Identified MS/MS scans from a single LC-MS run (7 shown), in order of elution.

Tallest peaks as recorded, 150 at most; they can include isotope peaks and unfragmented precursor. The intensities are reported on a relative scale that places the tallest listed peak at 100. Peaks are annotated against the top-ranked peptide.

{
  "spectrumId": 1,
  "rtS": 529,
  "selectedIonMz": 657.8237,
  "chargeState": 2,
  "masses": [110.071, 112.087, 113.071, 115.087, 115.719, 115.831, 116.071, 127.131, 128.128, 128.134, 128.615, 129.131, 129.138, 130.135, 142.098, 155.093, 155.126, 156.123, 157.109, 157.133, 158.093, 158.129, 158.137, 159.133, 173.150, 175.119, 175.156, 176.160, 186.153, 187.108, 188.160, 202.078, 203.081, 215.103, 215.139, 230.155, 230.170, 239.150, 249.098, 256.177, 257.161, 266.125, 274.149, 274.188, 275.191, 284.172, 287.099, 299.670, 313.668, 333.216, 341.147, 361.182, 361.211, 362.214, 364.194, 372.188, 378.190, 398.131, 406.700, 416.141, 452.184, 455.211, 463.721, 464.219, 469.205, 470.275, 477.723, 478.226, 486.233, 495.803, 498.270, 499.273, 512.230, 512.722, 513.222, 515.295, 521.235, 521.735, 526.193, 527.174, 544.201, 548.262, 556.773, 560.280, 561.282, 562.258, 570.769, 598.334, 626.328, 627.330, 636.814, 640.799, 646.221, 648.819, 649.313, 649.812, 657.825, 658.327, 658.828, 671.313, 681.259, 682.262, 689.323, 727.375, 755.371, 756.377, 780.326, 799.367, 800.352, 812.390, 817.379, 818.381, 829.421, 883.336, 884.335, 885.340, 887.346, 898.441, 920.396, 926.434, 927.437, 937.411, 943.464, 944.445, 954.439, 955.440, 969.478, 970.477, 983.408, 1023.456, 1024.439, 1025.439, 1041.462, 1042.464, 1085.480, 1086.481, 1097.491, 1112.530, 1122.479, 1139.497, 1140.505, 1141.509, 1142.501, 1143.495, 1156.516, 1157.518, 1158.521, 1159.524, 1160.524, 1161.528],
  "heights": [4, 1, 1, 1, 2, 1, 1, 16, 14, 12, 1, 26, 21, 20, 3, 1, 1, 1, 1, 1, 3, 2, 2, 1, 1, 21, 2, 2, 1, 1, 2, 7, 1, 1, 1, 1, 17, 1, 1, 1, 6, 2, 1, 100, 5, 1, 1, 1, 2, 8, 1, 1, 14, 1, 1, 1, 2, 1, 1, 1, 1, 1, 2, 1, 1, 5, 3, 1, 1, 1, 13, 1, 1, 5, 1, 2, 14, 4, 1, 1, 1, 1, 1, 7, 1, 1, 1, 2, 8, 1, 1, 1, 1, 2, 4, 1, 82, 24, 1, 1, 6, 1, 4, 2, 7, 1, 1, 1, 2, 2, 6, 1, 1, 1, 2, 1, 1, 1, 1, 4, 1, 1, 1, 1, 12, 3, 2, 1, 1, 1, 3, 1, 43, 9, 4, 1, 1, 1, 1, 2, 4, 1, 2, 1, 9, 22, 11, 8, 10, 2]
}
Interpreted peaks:
175.119  y1 +R
274.188  y2 +V
560.280  y5 +GND
689.323  y6 +E
817.379  y7 +Q
954.439  y8 +H
477.723  y8^2
361.211  b1 +(+229.16)-M
498.270  b2 +H
626.328  b3 +Q
755.371  b4 +E
378.190  b4^2
812.390  b5 +G
406.700  b5^2
926.434  b6 +N
463.721  b6^2
1041.462  b7 +D
521.235  b7^2
570.769  b8^2 +V
157.109  y1-H2O
158.093  y1-NH3
256.177  y2-H2O
257.161  y2-NH3
372.188  y3-NH3
486.233  y4-NH3
671.313  y6-H2O
799.367  y7-H2O
800.352  y7-NH3
937.411  y8-NH3
455.211  b6-NH3^2
1023.456  b7-H2O
1024.439  b7-NH3
512.230  b7-H2O^2
512.722  b7-NH3^2
562.258  b8-NH3^2
333.216  a1
470.275  a2
598.334  a3
727.375  a4
898.441  a6
648.819  precursor-H2O^2
649.313  precursor-NH3^2
657.825  precursor^2
187.108  internal DV-CO
215.103  internal DV
266.125  internal HQ
287.099  internal GND
416.141  internal EGND
110.071  immonium H
112.087  immonium R-NH3
230.170  whole tag
127.131  reporter ion
128.128  reporter ion
128.134  reporter ion
129.131  reporter ion
129.138  reporter ion
130.135  reporter ion
275.191  y2 iso1
362.214  b1 iso1
464.219  b6^2 iso1
478.226  y8^2 iso1
499.273  b2 iso1
513.222  b7-NH3^2 iso1
521.735  b7^2 iso1
561.282  y5 iso1
627.330  b3 iso1
649.812  precursor-NH3^2 iso1
658.327  precursor^2 iso1
658.828  precursor^2 iso2
756.377  b4 iso1
818.381  y7 iso1
927.437  b6 iso1
955.440  y8 iso1
1025.439  b7-NH3 iso1
1042.464  b7 iso1
Ranking:
#1 (+229.16)-MHQEGNDVR: 0.99
Modifications: a TMT 6/10/11-plex tag on the N-terminus
Error: -1.6 ppm
Backbone bonds with an ion: 8 of 8
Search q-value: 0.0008

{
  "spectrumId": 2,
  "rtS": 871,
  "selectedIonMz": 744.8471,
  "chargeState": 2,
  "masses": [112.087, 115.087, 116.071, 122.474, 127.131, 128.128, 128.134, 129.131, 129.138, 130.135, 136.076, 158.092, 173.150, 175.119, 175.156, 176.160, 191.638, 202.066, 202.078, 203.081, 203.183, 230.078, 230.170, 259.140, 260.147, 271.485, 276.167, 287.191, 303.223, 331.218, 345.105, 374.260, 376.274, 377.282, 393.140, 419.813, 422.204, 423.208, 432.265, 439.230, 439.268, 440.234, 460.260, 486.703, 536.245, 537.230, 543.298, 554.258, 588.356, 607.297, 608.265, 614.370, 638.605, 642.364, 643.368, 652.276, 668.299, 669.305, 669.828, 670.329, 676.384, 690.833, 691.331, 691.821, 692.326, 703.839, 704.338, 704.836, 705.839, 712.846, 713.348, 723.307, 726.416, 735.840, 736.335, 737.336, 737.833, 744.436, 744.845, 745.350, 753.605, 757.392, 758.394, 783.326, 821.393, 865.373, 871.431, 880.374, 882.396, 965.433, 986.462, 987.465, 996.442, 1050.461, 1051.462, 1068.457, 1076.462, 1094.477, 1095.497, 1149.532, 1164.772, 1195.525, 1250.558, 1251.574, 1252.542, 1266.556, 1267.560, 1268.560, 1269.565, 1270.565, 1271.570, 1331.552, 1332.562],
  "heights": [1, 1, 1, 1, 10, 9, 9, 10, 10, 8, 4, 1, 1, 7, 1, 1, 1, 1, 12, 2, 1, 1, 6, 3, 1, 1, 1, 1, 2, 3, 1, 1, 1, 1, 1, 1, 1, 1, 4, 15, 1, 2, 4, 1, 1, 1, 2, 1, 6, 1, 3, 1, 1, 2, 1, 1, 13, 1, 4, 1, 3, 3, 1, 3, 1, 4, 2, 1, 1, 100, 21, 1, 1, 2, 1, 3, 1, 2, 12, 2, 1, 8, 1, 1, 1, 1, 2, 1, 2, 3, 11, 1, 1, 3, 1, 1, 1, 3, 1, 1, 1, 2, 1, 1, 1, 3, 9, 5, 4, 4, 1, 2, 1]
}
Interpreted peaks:
175.119  y1 +R
276.167  y2 +T
439.230  y3 +Y
554.258  y4 +D
668.299  y5 +N
783.326  y6 +D
882.396  y7 +V
331.218  b1 +(+229.16)-T
460.260  b2 +E
607.297  b3 +M(+15.99)
821.393  b5 +VD
1050.461  b7 +ND
158.092  y1-NH3
259.140  y2-NH3
422.204  y3-NH3
536.245  y4-H2O
537.230  y4-NH3
865.373  y7-NH3
965.433  y8-CH4SO
1094.477  y9-CH4SO
543.298  b3-CH4SO
642.364  b4-CH4SO
757.392  b5-CH4SO
871.431  b6-CH4SO
986.462  b7-CH4SO
1149.532  b8-CH4SO
303.223  a1
432.265  a2
712.846  precursor-CH4SO^2
735.840  precursor-H2O^2
744.845  precursor^2
345.105  internal DND
393.140  internal NDY
112.087  immonium R-NH3
136.076  immonium Y
230.170  whole tag
127.131  reporter ion
128.128  reporter ion
128.134  reporter ion
129.131  reporter ion
129.138  reporter ion
130.135  reporter ion
440.234  y3 iso1
643.368  b4-CH4SO iso1
669.305  y5 iso1
713.348  precursor-CH4SO^2 iso1
736.335  precursor-H2O^2 iso1
745.350  precursor^2 iso1
758.394  b5-CH4SO iso1
987.465  b7-CH4SO iso1
1051.462  b7 iso1
Ranking:
#1 (+229.16)-TEM(+15.99)VDNDYTR: 0.99
Modifications: a TMT 6/10/11-plex tag on the N-terminus and oxidation on M3
Error: +2.1 ppm
Backbone bonds with an ion: 9 of 9
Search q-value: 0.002
Source protein: Vgr family protein (EU348_11690, A0A411DN57)

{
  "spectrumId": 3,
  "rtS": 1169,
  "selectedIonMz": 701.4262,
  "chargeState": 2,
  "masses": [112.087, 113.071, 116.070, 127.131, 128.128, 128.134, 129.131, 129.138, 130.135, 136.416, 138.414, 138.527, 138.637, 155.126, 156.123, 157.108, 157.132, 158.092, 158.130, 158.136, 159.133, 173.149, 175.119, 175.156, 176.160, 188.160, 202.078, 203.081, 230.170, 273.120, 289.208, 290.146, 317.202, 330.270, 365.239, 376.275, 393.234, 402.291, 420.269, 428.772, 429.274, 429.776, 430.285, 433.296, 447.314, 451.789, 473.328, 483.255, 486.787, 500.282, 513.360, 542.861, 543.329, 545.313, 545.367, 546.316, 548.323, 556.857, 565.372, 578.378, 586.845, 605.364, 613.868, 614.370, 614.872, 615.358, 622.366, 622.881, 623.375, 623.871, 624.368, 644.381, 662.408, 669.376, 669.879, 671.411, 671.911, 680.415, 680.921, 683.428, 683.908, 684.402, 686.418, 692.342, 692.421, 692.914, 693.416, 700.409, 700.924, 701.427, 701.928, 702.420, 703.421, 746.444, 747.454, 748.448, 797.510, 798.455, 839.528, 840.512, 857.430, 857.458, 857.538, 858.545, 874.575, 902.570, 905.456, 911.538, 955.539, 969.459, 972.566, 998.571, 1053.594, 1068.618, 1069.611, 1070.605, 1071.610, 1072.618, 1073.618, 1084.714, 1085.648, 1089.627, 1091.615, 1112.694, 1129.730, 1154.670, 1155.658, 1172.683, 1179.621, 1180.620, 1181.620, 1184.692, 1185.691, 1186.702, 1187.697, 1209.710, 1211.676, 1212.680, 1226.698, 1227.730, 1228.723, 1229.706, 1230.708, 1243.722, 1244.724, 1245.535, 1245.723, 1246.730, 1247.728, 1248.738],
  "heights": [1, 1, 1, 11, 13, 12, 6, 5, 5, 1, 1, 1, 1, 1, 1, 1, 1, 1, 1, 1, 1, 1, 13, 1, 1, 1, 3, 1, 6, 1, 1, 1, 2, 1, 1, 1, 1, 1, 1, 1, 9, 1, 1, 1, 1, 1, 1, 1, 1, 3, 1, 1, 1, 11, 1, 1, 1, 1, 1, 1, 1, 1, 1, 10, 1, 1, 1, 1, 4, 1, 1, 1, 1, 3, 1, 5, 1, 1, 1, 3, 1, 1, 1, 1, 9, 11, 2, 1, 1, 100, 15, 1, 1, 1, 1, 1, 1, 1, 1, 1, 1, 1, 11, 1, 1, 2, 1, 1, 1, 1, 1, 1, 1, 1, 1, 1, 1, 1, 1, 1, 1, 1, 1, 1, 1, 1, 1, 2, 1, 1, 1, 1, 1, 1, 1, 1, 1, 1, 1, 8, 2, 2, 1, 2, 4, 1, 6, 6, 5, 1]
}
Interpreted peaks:
175.119  y1 +R
290.146  y2 +D
500.282  y4 +PI
857.538  y5 +K(+229.16)
429.274  y5^2
972.566  y6 +D
486.787  y6^2
1085.648  y7 +I
543.329  y7^2
317.202  b1 +(+229.16)-S
430.285  b2 +I
545.313  b3 +D
902.570  b4 +K(+229.16)
451.789  b4^2
556.857  b6^2 +PI
1227.730  b7 +D
614.370  b7^2
157.108  y1-H2O
158.092  y1-NH3
273.120  y2-NH3
483.255  y4-NH3
839.528  y5-H2O
840.512  y5-NH3
420.269  y5-H2O^2
955.539  y6-NH3
1068.618  y7-NH3
605.364  b7-H2O^2
289.208  a1
402.291  a2
874.575  a4
692.421  precursor-H2O^2
692.914  precursor-NH3^2
701.427  precursor^2
683.428  internal IDK(+229.16)P
112.087  immonium R-NH3
230.170  whole tag
127.131  reporter ion
128.128  reporter ion
128.134  reporter ion
129.131  reporter ion
129.138  reporter ion
130.135  reporter ion
429.776  y5^2 iso1
546.316  b3 iso1
614.872  b7^2 iso1
693.416  precursor-NH3^2 iso1
701.928  precursor^2 iso1
858.545  y5 iso1
Ranking:
#1 (+229.16)-SIDK(+229.16)PIDR: 0.99
Modifications: a TMT 6/10/11-plex tag on the N-terminus and a TMT 6/10/11-plex tag on K4
Error: -1.0 ppm
Backbone bonds with an ion: 6 of 7
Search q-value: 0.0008
Source protein: 3-hydroxyacyl-CoA dehydrogenase/enoyl-CoA hydratase family protein (EU348_21955, A0A411DTQ5)

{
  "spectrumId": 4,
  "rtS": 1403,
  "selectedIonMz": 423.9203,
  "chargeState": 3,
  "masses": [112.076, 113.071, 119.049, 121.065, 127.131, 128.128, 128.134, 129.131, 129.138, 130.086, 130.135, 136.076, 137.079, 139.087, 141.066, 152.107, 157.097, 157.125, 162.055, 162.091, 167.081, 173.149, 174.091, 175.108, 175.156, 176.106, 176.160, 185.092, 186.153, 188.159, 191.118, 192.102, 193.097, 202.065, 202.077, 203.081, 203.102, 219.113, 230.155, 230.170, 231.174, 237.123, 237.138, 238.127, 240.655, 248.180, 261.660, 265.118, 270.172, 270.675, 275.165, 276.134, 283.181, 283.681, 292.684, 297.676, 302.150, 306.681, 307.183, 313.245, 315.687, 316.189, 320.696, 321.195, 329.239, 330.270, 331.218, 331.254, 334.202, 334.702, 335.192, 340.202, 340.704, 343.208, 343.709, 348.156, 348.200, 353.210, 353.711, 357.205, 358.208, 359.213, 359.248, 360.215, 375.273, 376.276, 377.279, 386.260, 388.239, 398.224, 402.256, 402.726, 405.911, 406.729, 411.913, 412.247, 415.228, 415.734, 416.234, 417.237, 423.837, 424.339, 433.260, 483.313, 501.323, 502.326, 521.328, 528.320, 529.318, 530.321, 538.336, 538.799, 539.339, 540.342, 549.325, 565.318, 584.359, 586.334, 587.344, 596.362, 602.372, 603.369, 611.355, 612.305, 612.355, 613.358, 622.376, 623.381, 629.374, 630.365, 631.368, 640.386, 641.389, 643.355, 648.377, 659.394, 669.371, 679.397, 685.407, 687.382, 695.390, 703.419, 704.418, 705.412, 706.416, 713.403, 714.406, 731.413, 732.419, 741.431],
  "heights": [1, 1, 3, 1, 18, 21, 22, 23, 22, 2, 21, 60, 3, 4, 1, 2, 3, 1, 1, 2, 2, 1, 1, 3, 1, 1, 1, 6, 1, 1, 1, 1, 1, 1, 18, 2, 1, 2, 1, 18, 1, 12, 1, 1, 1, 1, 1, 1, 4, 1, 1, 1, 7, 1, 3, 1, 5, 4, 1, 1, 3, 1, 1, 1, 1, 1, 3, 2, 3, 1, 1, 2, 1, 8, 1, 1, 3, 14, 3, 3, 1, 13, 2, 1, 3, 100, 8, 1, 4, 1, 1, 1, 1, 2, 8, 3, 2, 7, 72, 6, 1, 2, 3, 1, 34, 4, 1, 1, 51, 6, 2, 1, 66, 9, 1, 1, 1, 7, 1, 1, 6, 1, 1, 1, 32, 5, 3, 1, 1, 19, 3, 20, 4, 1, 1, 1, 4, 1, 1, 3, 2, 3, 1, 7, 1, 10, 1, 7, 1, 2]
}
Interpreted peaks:
376.276  y1 +K(+229.16)
539.339  y2 +Y
270.172  y2^2
640.386  y3 +T
320.696  y3^2
741.431  y4 +T
359.213  b1 +(+229.16)-E
416.234  b2 +G
529.318  b3 +L
630.365  b4 +T
731.413  b5 +T
359.248  y1-NH3
521.328  y2-H2O
261.660  y2-NH3^2
622.376  y3-H2O
398.224  b2-H2O
612.355  b4-H2O
713.403  b5-H2O
331.218  a1
388.239  a2
501.323  a3
602.372  a4
703.419  a5
175.108  internal TT-CO
185.092  internal TT-H2O
203.102  internal TT
237.123  internal TY-CO
265.118  internal TY
316.189  internal LTT
136.076  immonium Y
230.170  whole tag
127.131  reporter ion
128.128  reporter ion
128.134  reporter ion
129.131  reporter ion
129.138  reporter ion
130.135  reporter ion
137.079  immonium Y iso1
231.174  whole tag iso1
238.127  internal TY-CO iso1
270.675  y2^2 iso1
360.215  b1 iso1
377.279  y1 iso1
417.237  b2 iso1
502.326  a3 iso1
530.321  b3 iso1
540.342  y2 iso1
613.358  b4-H2O iso1
623.381  y3-H2O iso1
631.368  b4 iso1
641.389  y3 iso1
704.418  a5 iso1
714.406  b5-H2O iso1
732.419  b5 iso1
Ranking:
#1 (+229.16)-EGLTTYK(+229.16): 0.99
Modifications: a TMT 6/10/11-plex tag on the N-terminus and a TMT 6/10/11-plex tag on K7
Error: +0.7 ppm
Backbone bonds with an ion: 6 of 6
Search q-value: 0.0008

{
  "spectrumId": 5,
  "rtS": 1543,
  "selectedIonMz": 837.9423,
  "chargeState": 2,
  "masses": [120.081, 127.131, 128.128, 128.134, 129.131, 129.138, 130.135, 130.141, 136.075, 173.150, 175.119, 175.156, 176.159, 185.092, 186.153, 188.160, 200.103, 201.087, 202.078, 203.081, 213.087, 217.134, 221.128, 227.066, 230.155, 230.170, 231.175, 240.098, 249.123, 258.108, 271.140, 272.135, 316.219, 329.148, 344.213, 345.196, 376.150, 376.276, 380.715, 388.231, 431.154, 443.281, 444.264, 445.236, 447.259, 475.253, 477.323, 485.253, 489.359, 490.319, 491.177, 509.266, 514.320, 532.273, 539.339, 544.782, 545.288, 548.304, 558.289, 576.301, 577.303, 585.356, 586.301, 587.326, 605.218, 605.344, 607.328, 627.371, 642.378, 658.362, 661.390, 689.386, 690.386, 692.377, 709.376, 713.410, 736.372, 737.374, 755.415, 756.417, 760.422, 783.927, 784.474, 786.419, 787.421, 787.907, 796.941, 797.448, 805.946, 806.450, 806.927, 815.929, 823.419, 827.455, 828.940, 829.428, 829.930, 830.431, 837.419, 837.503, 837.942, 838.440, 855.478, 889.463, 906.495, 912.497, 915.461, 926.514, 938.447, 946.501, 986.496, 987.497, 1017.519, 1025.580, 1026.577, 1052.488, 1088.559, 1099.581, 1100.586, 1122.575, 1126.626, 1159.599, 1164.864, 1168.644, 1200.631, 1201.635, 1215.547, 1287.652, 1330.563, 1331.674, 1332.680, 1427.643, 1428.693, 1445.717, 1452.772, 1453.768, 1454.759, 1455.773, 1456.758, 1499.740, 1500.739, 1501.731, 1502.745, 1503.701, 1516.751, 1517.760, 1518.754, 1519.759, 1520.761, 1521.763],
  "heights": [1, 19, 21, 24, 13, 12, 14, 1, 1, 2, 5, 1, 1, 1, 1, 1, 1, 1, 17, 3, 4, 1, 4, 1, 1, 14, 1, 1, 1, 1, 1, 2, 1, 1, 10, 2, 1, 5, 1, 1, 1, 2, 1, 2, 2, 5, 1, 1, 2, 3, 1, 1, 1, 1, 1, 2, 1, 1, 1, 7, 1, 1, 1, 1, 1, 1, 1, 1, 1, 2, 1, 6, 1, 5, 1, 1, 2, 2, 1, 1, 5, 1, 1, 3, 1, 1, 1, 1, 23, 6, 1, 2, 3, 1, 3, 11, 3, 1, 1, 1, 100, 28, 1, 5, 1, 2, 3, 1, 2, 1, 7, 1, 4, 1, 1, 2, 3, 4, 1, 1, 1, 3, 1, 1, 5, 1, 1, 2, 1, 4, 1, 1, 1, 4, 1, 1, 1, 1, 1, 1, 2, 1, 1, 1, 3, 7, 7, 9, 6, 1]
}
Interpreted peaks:
175.119  y1 +R
388.231  y3 +VN
587.326  y5 +AQ
658.362  y6 +A
786.419  y7 +Q
915.461  y8 +E
986.496  y9 +A
1099.581  y10 +I
1200.631  y11 +T
1331.674  y12 +M
344.213  b1 +(+229.16)-N
475.253  b2 +M
576.301  b3 +T
689.386  b4 +I
760.422  b5 +A
889.463  b6 +E
1017.519  b7 +Q
1088.559  b8 +A
1159.599  b9 +A
1287.652  b10 +Q
272.135  y2-NH3
558.289  b3-H2O
316.219  a1
447.259  a2
548.304  a3
661.390  a4
828.940  precursor-H2O^2
829.428  precursor-NH3^2
837.942  precursor^2
271.140  internal QAA
329.148  internal AEQ
230.170  whole tag
127.131  reporter ion
128.128  reporter ion
128.134  reporter ion
129.131  reporter ion
129.138  reporter ion
130.135  reporter ion
130.141  reporter ion
231.175  whole tag iso1
577.303  b3 iso1
690.386  b4 iso1
787.421  y7 iso1
829.930  precursor-NH3^2 iso1
830.431  precursor-NH3^2 iso2
838.440  precursor^2 iso1
987.497  y9 iso1
1100.586  y10 iso1
1201.635  y11 iso1
1332.680  y12 iso1
Ranking:
#1 (+229.16)-NMTIAEQAAQVNR: 0.99
Modifications: a TMT 6/10/11-plex tag on the N-terminus
Error: -1.3 ppm
Backbone bonds with an ion: 11 of 12
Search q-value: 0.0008

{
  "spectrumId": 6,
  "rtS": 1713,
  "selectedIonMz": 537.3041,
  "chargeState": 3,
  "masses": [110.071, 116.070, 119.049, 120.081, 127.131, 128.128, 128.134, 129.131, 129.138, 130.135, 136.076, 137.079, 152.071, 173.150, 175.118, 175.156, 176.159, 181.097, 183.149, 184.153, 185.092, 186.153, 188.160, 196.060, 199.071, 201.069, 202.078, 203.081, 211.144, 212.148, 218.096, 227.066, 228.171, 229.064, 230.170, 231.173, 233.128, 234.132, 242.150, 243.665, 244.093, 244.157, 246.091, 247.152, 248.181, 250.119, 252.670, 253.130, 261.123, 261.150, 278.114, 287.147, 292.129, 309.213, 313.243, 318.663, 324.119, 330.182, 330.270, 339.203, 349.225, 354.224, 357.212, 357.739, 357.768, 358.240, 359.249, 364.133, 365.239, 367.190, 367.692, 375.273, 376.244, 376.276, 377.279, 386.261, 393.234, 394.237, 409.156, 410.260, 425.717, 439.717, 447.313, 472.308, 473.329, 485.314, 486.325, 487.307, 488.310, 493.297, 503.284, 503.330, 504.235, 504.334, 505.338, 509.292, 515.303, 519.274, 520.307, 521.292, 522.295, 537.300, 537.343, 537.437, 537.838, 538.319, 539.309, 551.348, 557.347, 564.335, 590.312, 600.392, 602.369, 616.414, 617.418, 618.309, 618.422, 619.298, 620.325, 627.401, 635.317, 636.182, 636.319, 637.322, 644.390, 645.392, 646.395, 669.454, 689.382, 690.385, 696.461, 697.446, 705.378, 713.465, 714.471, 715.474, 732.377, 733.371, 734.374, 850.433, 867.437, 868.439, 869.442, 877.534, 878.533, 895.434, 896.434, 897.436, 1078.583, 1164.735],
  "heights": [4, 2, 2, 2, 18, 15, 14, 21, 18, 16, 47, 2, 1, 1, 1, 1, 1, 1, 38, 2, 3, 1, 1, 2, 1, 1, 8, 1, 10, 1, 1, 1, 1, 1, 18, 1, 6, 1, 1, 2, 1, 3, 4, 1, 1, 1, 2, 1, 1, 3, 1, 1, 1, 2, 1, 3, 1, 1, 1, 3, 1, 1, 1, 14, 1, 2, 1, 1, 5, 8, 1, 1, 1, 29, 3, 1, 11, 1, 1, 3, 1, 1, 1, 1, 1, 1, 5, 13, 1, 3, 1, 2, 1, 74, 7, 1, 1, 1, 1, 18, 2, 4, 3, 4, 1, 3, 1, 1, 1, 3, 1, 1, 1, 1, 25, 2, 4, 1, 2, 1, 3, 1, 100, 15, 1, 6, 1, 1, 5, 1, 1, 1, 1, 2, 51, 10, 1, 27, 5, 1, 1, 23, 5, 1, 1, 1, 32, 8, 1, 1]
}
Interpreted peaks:
376.276  y1 +K(+229.16)
504.334  y2 +Q
252.670  y2^2
617.418  y3 +I
309.213  y3^2
714.471  y4 +P
357.739  y4^2
877.534  y5 +Y
393.234  b1 +(+229.16)-Y
521.292  b2 +Q
636.319  b3 +D
733.371  b4 +P
896.434  b5 +Y
359.249  y1-NH3
486.325  y2-H2O
487.307  y2-NH3
244.157  y2-NH3^2
600.392  y3-NH3
696.461  y4-H2O
697.446  y4-NH3
349.225  y4-NH3^2
503.284  b2-H2O
618.309  b3-H2O
619.298  b3-NH3
365.239  a1
493.297  a2
705.378  a4
868.439  a5
183.149  internal PI-CO
211.144  internal PI
233.128  internal PY-CO
242.150  internal IQ
244.093  internal QD
261.123  internal PY
339.203  internal PIQ
136.076  immonium Y
230.170  whole tag
127.131  reporter ion
128.128  reporter ion
128.134  reporter ion
129.131  reporter ion
129.138  reporter ion
130.135  reporter ion
137.079  immonium Y iso1
184.153  internal PI-CO iso1
212.148  internal PI iso1
231.173  whole tag iso1
234.132  internal PY-CO iso1
358.240  y4^2 iso1
377.279  y1 iso1
394.237  b1 iso1
488.310  y2-NH3 iso1
505.338  y2 iso1
522.295  b2 iso1
618.422  y3 iso1
637.322  b3 iso1
715.474  y4 iso1
734.374  b4 iso1
869.442  a5 iso1
878.533  y5 iso1
897.436  b5 iso1
Ranking:
#1 (+229.16)-YQDPYPIQK(+229.16): 0.99
Modifications: a TMT 6/10/11-plex tag on the N-terminus and a TMT 6/10/11-plex tag on K9
Error: -0.8 ppm
Backbone bonds with an ion: 8 of 8
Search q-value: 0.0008

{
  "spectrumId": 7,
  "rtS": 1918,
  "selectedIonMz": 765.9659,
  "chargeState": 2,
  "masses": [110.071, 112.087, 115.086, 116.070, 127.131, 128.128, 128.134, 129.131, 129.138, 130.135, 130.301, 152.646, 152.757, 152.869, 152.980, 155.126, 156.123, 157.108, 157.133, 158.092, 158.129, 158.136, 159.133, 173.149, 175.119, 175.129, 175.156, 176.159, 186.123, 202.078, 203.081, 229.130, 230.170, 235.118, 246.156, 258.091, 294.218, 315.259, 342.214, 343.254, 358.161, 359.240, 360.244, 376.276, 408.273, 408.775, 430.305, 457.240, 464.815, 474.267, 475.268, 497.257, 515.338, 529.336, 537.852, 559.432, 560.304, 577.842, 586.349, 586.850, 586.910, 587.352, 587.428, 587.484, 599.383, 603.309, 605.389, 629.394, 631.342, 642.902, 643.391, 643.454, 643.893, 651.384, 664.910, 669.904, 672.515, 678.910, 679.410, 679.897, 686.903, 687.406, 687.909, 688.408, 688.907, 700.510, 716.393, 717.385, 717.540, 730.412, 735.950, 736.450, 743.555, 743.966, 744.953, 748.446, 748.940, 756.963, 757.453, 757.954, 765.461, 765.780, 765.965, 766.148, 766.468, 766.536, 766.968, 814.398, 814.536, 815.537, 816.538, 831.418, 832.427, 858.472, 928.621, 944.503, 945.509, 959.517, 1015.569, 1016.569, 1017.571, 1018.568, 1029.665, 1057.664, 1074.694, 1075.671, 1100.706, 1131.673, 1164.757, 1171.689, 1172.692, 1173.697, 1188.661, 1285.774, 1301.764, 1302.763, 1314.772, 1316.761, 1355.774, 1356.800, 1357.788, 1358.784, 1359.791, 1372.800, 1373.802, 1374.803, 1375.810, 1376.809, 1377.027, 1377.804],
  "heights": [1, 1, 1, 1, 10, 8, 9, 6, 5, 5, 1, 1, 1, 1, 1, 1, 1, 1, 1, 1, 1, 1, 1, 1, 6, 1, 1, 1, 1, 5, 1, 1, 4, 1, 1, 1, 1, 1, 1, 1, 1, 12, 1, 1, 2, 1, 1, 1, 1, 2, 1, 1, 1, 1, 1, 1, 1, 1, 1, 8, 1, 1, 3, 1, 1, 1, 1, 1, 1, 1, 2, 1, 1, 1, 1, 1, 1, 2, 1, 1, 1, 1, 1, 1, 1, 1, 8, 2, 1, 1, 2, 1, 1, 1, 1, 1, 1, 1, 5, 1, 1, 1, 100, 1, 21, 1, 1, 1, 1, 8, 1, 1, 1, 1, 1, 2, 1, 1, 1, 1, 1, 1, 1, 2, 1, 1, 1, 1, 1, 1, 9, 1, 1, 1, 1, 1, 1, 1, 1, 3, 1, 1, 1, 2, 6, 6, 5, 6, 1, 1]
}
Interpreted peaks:
175.119  y1 +R
246.156  y2 +A
359.240  y3 +I
474.267  y4 +D
603.309  y5 +E
716.393  y6 +L
831.418  y7 +D
944.503  y8 +I
587.428  b1 +(+229.16)-K(+229.16)
700.510  b2 +I
815.537  b3 +D
928.621  b4 +L
464.815  b4^2
1057.664  b5 +E
529.336  b5^2
1172.692  b6 +D
586.850  b6^2
1285.774  b7 +I
643.391  b7^2
1356.800  b8 +A
678.910  b8^2
157.108  y1-H2O
158.092  y1-NH3
229.130  y2-NH3
342.214  y3-NH3
457.240  y4-NH3
814.398  y7-NH3
577.842  b6-H2O^2
669.904  b8-H2O^2
559.432  a1
672.515  a2
1029.665  a5
756.963  precursor-H2O^2
757.453  precursor-NH3^2
765.965  precursor^2
358.161  internal DLE
112.087  immonium R-NH3
230.170  whole tag
127.131  reporter ion
128.128  reporter ion
128.134  reporter ion
129.131  reporter ion
129.138  reporter ion
130.135  reporter ion
360.244  y3 iso1
475.268  y4 iso1
587.352  b6^2 iso1
643.893  b7^2 iso1
679.410  b8^2 iso1
757.954  precursor-NH3^2 iso1
766.468  precursor^2 iso1
766.968  precursor^2 iso2
816.538  b3 iso1
832.427  y7 iso1
945.509  y8 iso1
1173.697  b6 iso1
Ranking:
#1 (+229.16)-K(+229.16)IDLEDIAR: 0.99
Modifications: a TMT 6/10/11-plex tag on the N-terminus and a TMT 6/10/11-plex tag on K1
Error: -0.7 ppm
Backbone bonds with an ion: 8 of 8
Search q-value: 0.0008
Probably mixed in: (+229.16)-AVC(+57.02)AVAGTPC(+57.02)IEIIDHGQR (3+), giving y4 497.257, b3 560.304, b4 631.342, b5 730.412, b7 858.472, b8 959.517

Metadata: The biological source of the sample is Chryseobacterium sp. P567. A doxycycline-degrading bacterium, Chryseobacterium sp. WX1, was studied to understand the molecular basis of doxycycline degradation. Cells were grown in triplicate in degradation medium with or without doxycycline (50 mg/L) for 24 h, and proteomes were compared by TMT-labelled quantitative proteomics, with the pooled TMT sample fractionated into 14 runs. Conditions of this sample: strain: WX1; material: cells; time: 24 h; medium: doxycycline degradation medium. Protein cleavage by trypsin. The peptide ions were fragmented by HCD; the mass spectrometer was Orbitrap Exploris 480.